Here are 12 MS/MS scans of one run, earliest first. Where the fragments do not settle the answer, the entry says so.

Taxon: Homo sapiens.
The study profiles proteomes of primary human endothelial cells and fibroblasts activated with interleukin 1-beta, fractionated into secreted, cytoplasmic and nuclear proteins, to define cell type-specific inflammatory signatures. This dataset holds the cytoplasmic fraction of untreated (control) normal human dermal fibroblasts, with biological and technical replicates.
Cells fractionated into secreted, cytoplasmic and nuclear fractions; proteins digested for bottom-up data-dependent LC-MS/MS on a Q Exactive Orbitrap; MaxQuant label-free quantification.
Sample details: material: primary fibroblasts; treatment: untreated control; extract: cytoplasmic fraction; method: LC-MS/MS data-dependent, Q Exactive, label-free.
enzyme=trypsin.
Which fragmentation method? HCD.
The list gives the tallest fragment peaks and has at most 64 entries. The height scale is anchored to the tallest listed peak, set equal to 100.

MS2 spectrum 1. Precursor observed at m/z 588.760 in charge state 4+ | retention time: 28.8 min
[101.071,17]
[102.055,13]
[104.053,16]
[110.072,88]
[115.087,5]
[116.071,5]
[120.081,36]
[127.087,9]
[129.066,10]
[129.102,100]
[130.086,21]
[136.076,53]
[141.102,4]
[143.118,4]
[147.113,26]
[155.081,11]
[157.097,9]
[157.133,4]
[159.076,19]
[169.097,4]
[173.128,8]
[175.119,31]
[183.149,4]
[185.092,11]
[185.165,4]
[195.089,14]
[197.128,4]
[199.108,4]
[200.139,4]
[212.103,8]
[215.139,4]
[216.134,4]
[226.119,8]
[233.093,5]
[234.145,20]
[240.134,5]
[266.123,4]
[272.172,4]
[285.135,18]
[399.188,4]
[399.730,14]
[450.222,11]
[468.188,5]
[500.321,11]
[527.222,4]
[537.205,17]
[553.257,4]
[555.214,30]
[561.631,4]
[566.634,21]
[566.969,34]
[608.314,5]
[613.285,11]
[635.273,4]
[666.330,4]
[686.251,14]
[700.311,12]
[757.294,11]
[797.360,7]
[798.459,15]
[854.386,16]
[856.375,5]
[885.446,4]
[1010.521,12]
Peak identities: 101.07 [imm Q], 102.06 [imm E], 104.05 [imm M], 110.07 [imm H], 120.08 [imm F], 127.09 [int. GP-CO], 129.10 [y1-H2O], 130.09 [y1-NH3], 136.08 [imm Y], 147.11 [y1], 155.08 [int. GP], 157.10 [int. PS-CO], 185.09 [int. PS], 195.09 [b2], 216.13 [y2-H2O], 234.15 [y2], 285.14 [int. FH], 399.19 [y7^2], 450.22 [y4], 468.19 [b5], 527.22 [a6], 537.21 [b6-H2O], 555.21 [b6], 613.29 [y5], 635.27 [b12^2], 686.25 [b7], 700.31 [y6], 757.29 [b8], 797.36 [y7], 854.39 [y8], 856.38 [b9]
Shortlist:
  HGESGSMAVFHQ[Deamidated]TQGPSYSESK | 0.75
  HGESGSMAVFHQTQ[Deamidated]GPSYSESK | 0.20
Too few site-determining ions to place the modification firmly.
Protein's organism: Homo sapiens

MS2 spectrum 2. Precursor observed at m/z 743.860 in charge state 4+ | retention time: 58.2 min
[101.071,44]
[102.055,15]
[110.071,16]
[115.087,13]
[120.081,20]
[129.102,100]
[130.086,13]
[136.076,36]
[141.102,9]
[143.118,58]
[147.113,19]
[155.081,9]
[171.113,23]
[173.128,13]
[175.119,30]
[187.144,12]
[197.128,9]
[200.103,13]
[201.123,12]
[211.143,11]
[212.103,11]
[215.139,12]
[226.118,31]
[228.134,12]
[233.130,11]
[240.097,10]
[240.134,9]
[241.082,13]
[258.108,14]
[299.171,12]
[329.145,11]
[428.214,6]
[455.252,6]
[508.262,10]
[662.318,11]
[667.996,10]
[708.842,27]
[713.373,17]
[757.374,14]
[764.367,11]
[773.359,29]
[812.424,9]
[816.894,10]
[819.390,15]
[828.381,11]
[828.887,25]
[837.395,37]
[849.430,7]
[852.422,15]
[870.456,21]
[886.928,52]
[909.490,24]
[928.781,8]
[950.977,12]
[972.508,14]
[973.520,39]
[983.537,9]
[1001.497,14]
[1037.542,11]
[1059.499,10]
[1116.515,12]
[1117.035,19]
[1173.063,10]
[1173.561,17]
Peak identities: 101.07 [imm Q], 102.06 [imm E], 143.12 [a2], 171.11 [b2], 175.12 [y1], 299.17 [b3], 329.15 [int. QEA], 428.21 [b4], 508.26 [y8^2], 668.00 [y17^3], 708.84 [y12^2], 764.37 [y13-H2O^2], 773.36 [y13^2], 828.38 [y14-H2O^2], 828.89 [y14-NH3^2], 837.40 [y14^2], 886.93 [y15^2], 950.98 [y16^2], 1001.50 [y17^2], 1116.52 [y19^2], 1173.06 [y20^2], 1173.56 [y20^2 13C]
Shortlist:
  GLQEAQ[Deamidated]LDDTKVQEGSQEEELRQANR | 0.85
  GLQEAQLDDTKVQEGSQEEELRQANR via the M+1 peak | 0.15
The 1 Da shift has two readings: isotope or deamidation.
Bonds covered: 13 of 25
Protein's organism: Homo sapiens
Order taken from the database: G1-L2, A5-Q6, G15-E18, E19-N25

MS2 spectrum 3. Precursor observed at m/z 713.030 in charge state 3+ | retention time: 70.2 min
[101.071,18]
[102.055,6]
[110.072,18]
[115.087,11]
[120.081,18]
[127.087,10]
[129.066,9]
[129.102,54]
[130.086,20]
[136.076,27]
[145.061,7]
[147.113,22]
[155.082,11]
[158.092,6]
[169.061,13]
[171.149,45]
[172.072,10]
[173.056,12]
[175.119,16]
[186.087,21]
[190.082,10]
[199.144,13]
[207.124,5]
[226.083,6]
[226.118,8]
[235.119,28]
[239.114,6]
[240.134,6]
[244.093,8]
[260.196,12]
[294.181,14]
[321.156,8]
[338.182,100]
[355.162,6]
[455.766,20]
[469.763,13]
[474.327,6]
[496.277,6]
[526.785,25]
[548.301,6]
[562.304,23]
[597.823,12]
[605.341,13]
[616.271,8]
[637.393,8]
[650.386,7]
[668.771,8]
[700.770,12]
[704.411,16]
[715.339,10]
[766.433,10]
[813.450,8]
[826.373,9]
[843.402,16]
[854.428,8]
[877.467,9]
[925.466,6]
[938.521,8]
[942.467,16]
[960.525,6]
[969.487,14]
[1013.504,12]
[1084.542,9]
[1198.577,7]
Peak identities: 101.07 [imm Q], 110.07 [imm H], 136.08 [imm Y], 158.09 [y1-NH3], 171.15 [a2], 175.12 [y1], 186.09 [int. NA], 199.14 [b2], 207.12 [int. PH-CO], 235.12 [int. PH], 321.16 [y2-NH3], 338.18 [y2], 469.76 [b8^2], 526.79 [b9^2], 562.30 [b10^2], 597.82 [b11^2], 605.34 [b5], 616.27 [y4], 704.41 [b6], 715.34 [y5], 826.37 [y6-NH3], 843.40 [y6], 938.52 [b8], 942.47 [y7], 969.49 [y16^2], 1013.50 [y8], 1084.54 [y9], 1198.58 [y10]
Shortlist:
  VVSYRVPHNAAVQVYDYR via the M+1 peak | 0.90
Bonds covered: 12 of 17
Protein's organism: Homo sapiens
Order taken from the database: S3-R5, P7-H8, Y15-D16

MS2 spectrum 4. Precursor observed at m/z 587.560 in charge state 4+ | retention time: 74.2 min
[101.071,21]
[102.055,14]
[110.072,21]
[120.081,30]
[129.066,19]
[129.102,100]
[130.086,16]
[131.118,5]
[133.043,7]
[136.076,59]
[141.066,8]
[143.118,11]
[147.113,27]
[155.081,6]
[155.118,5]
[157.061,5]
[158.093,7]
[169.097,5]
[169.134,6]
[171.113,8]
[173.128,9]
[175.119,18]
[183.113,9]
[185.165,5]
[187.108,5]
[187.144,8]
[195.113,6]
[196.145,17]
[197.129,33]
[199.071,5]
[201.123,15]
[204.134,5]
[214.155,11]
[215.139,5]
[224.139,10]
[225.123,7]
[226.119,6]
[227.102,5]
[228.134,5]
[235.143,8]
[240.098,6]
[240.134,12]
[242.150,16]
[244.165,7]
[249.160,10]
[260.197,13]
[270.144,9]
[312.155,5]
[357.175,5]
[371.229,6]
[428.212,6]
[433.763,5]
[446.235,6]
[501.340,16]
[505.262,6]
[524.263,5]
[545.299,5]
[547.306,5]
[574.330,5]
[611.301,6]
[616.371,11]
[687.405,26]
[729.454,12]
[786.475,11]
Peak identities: 101.07 [a1], 102.06 [imm E], 129.10 [y1-H2O], 130.09 [y1-NH3], 147.11 [y1], 214.16 [a2], 224.14 [b2-H2O], 225.12 [b2-NH3], 242.15 [b2], 260.20 [y2], 312.16 [b3-NH3], 357.18 [int. DLQ], 371.23 [y3-NH3], 428.21 [int. ADLQ], 501.34 [y4], 616.37 [y5], 687.41 [y6], 786.48 [y7]
Shortlist:
  QLSSEKLM[Oxidation]DKEQQVADLQLK | 0.90
Bonds covered: 7 of 19
Protein's organism: Homo sapiens
Order taken from the database: Q1-L2, S3-Q13, L17-Q18

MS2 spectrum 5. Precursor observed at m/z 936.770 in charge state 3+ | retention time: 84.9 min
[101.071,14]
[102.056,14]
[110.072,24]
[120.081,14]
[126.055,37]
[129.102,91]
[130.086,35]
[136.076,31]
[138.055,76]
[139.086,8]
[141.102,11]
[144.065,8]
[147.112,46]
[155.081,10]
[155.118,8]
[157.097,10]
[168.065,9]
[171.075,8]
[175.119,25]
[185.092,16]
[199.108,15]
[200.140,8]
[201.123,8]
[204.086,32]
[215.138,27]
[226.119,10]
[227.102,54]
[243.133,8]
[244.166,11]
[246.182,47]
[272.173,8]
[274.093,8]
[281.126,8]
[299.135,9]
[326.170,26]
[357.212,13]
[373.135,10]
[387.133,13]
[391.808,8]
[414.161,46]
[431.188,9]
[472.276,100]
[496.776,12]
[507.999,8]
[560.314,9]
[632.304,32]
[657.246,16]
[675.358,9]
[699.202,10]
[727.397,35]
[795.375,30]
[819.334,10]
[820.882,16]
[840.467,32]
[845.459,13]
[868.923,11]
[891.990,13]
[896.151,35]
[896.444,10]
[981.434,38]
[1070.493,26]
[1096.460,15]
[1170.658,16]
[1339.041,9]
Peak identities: 101.07 [imm Q], 102.06 [imm E], 129.10 [y1-H2O], 130.09 [y1-NH3], 136.08 [imm Y], 147.11 [y1], 246.18 [y2], 326.17 [int. PEV], 357.21 [y3-H2O], 373.14 [int. EEN], 387.13 [int. C[Carbamidomethyl]PE], 472.28 [y4], 632.30 [y5], 727.40 [b6], 795.38 [y6], 840.47 [b7], 981.43 [y8], 1096.46 [y9]
Shortlist:
  KIIEENITSAAPSN[Deamidated]DQDGEYC[Carbamidomethyl]PEVK | 0.40
  KIIEENITSAAPSNDQDGEYC[Carbamidomethyl]PEVK via the M+1 peak | 0.35
  KIIEENITSAAPSNDQ[Deamidated]DGEYC[Carbamidomethyl]PEVK | 0.15
Protein's organism: Homo sapiens

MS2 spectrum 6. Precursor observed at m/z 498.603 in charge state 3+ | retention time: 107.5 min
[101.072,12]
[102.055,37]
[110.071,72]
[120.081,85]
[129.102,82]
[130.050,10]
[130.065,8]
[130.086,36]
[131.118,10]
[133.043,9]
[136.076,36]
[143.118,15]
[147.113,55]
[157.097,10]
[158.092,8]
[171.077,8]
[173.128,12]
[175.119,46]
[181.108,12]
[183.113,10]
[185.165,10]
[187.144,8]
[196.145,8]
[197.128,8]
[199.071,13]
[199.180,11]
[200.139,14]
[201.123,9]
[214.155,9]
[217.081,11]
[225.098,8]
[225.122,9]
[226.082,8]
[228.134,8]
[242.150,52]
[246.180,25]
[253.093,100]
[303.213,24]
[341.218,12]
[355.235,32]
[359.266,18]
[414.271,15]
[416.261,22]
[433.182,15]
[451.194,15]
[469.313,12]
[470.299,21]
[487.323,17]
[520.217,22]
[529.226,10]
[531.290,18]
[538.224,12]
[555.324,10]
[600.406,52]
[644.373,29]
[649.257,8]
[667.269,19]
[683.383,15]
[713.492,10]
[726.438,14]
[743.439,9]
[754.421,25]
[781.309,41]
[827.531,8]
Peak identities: 101.07 [imm Q], 102.06 [imm E], 110.07 [imm H], 129.10 [y1-H2O], 130.09 [y1-NH3], 147.11 [y1], 199.07 [int. SE-H2O], 200.14 [int. NI-CO], 214.16 [int. LQ-CO], 217.08 [int. SE], 225.10 [a2], 228.13 [int. NI], 242.15 [int. LQ], 246.18 [y2], 253.09 [b2], 341.22 [int. NIL], 355.24 [int. ILQ], 359.27 [y3], 414.27 [y7^2], 433.18 [b4-H2O], 451.19 [b4], 469.31 [y4-H2O], 470.30 [y4-NH3], 487.32 [y4], 520.22 [b5-H2O], 529.23 [int. PTSEN], 538.22 [b5], 600.41 [y5], 649.26 [b6-H2O], 667.27 [b6], 713.49 [y6], 781.31 [b7], 827.53 [y7]
Shortlist:
  HDPTSENILQLVK | 0.99
Bonds covered: 10 of 12
Protein's organism: Homo sapiens
Order taken from the database: H1-D2, P3-T4

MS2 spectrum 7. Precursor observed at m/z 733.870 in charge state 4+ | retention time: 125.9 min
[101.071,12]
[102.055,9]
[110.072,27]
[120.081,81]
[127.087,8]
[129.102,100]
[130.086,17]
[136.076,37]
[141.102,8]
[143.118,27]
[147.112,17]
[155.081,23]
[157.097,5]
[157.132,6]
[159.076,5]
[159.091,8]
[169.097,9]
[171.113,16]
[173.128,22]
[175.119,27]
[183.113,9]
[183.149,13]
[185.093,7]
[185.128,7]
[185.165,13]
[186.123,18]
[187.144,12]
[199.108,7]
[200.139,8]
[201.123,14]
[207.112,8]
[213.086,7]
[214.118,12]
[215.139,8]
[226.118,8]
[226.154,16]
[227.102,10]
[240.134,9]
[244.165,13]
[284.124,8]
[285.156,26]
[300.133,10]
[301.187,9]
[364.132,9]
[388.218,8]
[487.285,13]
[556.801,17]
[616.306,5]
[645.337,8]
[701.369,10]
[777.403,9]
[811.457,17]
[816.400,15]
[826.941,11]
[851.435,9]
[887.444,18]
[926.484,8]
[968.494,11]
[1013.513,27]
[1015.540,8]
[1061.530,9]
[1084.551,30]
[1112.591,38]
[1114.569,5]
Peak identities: 102.06 [imm E], 120.08 [imm F], 129.10 [y1-H2O], 130.09 [y1-NH3], 147.11 [y1], 207.11 [a2], 226.15 [y2-H2O], 244.17 [y2], 284.12 [int. EGP], 301.19 [y3], 364.13 [b3-H2O], 388.22 [y4], 487.29 [y5], 556.80 [y11^2], 616.31 [int. PGFKGE], 701.37 [y7], 777.40 [y15^2], 816.40 [y8], 826.94 [y16^2], 887.44 [y9], 968.49 [y19^2], 1015.54 [y10], 1061.53 [y21^2], 1112.59 [y11]
Shortlist:
  FSM[Oxidation]PGFKGEGPEVDVNLPKADVDVSGPK | 0.90
Bonds covered: 14 of 27
Protein's organism: Homo sapiens
Order taken from the database: F1-K7, G8-E9, G10-E12, D14-L17, V22-D23
Probably co-isolated: GINVASDWSIHLR (2+), giving 171.11 [b2], 175.12 [y1], 285.16 [b3], 811.46 [y6], 926.48 [y7], 1013.51 [y8], 1084.55 [y9]

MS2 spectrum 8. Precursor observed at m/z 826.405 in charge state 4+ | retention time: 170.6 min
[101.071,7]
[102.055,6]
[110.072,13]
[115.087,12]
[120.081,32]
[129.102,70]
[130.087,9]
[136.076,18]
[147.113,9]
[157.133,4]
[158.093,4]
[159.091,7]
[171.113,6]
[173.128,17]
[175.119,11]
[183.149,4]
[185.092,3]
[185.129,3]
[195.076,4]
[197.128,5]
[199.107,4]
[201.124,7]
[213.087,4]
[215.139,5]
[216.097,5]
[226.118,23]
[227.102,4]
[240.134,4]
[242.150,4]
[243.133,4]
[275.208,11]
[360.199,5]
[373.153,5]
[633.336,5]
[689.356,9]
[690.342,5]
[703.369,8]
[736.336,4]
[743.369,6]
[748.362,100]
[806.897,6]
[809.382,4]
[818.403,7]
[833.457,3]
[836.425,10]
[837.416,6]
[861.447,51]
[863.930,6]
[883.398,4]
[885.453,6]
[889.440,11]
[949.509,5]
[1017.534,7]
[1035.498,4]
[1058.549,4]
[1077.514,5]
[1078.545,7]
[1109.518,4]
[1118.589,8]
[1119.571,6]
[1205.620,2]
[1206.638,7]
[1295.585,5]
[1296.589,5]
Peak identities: 101.07 [imm Q], 102.06 [imm E], 120.08 [imm F], 129.10 [y1-H2O], 130.09 [y1-NH3], 136.08 [imm Y], 147.11 [y1], 173.13 [int. TV-CO], 201.12 [int. TV], 215.14 [int. EI-CO], 216.10 [int. SQ], 226.12 [int. PQ], 243.13 [int. EI], 275.21 [y2], 373.15 [int. PQM[Oxidation]], 633.34 [b5], 689.36 [y7], 748.36 [b6], 836.43 [y8], 861.45 [b7], 949.51 [y9], 1035.50 [y19^2], 1078.55 [y10], 1206.64 [y11]
Shortlist:
  IYRAEDIPQM[Oxidation]DDAFSQTVKEIFGGNADKK | 0.90
Bonds covered: 11 of 28
Protein's organism: Homo sapiens
Order taken from the database: I1-E5, P8-M10, D11-V18, G23-D27

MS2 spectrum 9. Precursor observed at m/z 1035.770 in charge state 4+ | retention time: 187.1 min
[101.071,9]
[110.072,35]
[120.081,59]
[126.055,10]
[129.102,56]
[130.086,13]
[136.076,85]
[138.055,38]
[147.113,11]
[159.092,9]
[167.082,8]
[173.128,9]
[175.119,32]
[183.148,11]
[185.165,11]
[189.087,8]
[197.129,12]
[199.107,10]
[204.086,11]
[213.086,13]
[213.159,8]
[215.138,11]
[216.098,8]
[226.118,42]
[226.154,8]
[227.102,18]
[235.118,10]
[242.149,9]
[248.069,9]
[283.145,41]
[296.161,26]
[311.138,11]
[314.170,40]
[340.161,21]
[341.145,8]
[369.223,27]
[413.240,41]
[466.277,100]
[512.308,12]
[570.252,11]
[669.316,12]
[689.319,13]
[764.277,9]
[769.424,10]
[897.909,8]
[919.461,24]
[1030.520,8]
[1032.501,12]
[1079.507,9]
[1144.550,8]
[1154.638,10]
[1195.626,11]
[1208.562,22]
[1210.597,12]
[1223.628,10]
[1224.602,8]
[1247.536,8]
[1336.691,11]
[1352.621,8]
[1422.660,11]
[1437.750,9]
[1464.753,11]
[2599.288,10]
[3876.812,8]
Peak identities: 101.07 [imm Q], 110.07 [imm H], 120.08 [imm F], 136.08 [imm Y], 175.12 [y1], 185.17 [int. VI-CO], 197.13 [int. TL-H2O], 199.11 [int. PT], 213.16 [int. VI], 215.14 [int. TL], 216.10 [int. NT], 226.12 [int. QP], 235.12 [int. HP], 242.15 [int. IQ], 248.07 [int. C[Carbamidomethyl]S], 283.15 [a2], 311.14 [b2], 340.16 [a3], 369.22 [y3], 466.28 [y4], 570.25 [int. PQNTE], 669.32 [int. PQNTEV], 897.91 [y17^2], 919.46 [y9], 1079.51 [y10], 1195.63 [a11], 1208.56 [y11], 1223.63 [b11], 1336.69 [b12], 1422.66 [y13], 1464.75 [b13]
Shortlist:
  YFGSPARPTFVIQPQNTEVLVGESVTLEC[Carbamidomethyl]SATGHPPPR via the M+1 peak | 0.35
  YFGSPARPTFVIQPQN[Deamidated]TEVLVGESVTLEC[Carbamidomethyl]SATGHPPPR | 0.30
  YFGSPARPTFVIQPQ[Deamidated]NTEVLVGESVTLEC[Carbamidomethyl]SATGHPPPR | 0.20
Protein's organism: Homo sapiens

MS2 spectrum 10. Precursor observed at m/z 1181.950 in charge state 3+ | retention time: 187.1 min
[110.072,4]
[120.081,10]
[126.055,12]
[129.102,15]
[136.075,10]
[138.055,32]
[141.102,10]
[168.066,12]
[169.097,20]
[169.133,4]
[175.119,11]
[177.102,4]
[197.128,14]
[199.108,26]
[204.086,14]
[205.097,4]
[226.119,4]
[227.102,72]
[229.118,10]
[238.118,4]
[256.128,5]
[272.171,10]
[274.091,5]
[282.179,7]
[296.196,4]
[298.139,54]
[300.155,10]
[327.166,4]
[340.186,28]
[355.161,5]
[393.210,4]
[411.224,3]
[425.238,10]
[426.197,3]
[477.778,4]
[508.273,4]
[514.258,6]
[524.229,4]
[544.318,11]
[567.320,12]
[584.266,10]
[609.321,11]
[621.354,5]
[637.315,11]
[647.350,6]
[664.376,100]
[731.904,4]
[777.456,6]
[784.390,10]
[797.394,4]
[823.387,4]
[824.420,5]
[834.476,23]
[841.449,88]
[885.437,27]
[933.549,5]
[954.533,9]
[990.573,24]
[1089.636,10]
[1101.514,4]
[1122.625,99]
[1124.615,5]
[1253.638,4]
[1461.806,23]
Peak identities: 175.12 [y1], 238.12 [int. PTG-H2O], 256.13 [int. PTG], 272.17 [y2], 300.16 [int. TPT], 327.17 [int. PSAA], 393.21 [int. PPPT], 514.26 [b4], 567.32 [y5], 647.35 [y6-NH3], 664.38 [y6], 777.46 [y7], 784.39 [b7], 834.48 [y8], 885.44 [b8], 933.55 [y9], 990.57 [y10], 1089.64 [y11], 1253.64 [b12]
Shortlist:
  RLEDQAATPTGLGSLTPSAAGSTASLVGVGLPPPTPR via the M+1 peak | 0.90
Bonds covered: 13 of 36
Protein's organism: Homo sapiens
Order taken from the database: R1-D4, Q5-A7, P9-L12, G13-L26, P33-T35

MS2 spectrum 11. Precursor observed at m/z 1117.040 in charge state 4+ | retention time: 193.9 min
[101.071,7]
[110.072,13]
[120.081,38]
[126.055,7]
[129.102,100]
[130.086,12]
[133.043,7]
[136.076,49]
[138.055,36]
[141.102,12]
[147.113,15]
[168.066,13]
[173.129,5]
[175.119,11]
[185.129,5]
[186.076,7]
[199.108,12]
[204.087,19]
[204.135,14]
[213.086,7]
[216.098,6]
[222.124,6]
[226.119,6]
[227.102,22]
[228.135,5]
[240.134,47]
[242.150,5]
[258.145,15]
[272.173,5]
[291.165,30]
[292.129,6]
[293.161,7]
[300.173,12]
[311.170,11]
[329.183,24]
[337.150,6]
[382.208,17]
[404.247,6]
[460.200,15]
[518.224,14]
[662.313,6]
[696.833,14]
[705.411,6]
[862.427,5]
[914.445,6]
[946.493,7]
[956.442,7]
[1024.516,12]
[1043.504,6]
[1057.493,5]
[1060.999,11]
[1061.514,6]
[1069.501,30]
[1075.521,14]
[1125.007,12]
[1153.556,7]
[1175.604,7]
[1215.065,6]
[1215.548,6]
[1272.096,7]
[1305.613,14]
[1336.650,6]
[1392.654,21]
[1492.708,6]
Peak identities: 101.07 [imm Q], 120.08 [imm F], 129.10 [y1-H2O], 130.09 [y1-NH3], 136.08 [imm Y], 147.11 [y1], 199.11 [int. PE-CO], 204.14 [y2], 226.12 [int. QP], 227.10 [int. PE], 240.13 [b2-H2O], 258.15 [b2], 291.17 [y3], 292.13 [int. YQ], 311.17 [b3-H2O], 329.18 [b3], 382.21 [b4-H2O], 404.25 [y4], 518.22 [int. YQPE], 696.83 [y12^2], 914.45 [b9], 946.49 [y8], 956.44 [y16^2], 1043.50 [b10-H2O], 1061.00 [y18-NH3^2], 1061.51 [b10], 1069.50 [y18^2], 1075.52 [y9], 1125.01 [y19-NH3^2], 1215.07 [y20^2], 1305.61 [y11], 1392.65 [y12]
Shortlist:
  EKAANSLEAFIFETQDKLYQPEYQEVSTEEQREEISGK via the M+1 peak | 0.65
  EKAANSLEAFIFETQDKLYQ[Deamidated]PEYQEVSTEEQREEISGK | 0.20
Protein's organism: Homo sapiens

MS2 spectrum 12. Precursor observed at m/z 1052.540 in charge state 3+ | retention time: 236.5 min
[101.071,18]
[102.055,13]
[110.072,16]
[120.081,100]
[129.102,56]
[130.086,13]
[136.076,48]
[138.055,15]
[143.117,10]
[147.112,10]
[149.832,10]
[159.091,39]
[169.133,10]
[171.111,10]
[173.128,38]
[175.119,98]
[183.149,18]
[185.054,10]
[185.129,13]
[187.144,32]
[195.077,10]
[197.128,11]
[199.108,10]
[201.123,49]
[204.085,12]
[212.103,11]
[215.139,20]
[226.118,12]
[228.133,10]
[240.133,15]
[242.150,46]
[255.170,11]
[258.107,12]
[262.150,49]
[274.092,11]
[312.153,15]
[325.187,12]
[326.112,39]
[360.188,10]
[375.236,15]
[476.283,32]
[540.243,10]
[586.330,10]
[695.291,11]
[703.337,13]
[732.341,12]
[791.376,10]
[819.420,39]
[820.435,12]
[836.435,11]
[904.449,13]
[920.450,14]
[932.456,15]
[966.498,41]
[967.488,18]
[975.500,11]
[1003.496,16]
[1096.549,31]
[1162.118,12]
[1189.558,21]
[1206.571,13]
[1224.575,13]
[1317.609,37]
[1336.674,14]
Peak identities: 101.07 [imm Q], 102.06 [imm E], 120.08 [imm F], 143.12 [int. GL-CO], 159.09 [imm W], 171.11 [int. GL], 173.13 [int. SL-CO], 175.12 [y1], 185.13 [int. LA], 187.14 [int. TI-CO], 197.13 [int. TI-H2O], 201.12 [int. SL], 215.14 [int. TI], 242.15 [int. LQ], 258.11 [int. QE], 262.15 [y2], 375.24 [y3], 476.28 [y4], 586.33 [y5-H2O], 732.34 [b6], 819.42 [y7], 836.44 [b16^2], 932.46 [b8], 966.50 [y8], 975.50 [a9], 1003.50 [b9], 1189.56 [b11], 1206.57 [y10-NH3], 1317.61 [b13], 1336.67 [y11]
Shortlist:
  RSSQSWSLAADAGLLQFLQEFSQQTISR via the M+1 peak | 0.90
Bonds covered: 13 of 27
Order taken from the database: R1-W6, S7-L8, A10-D11, A12-G13, L14-Q16, L18-E20, S22-Q24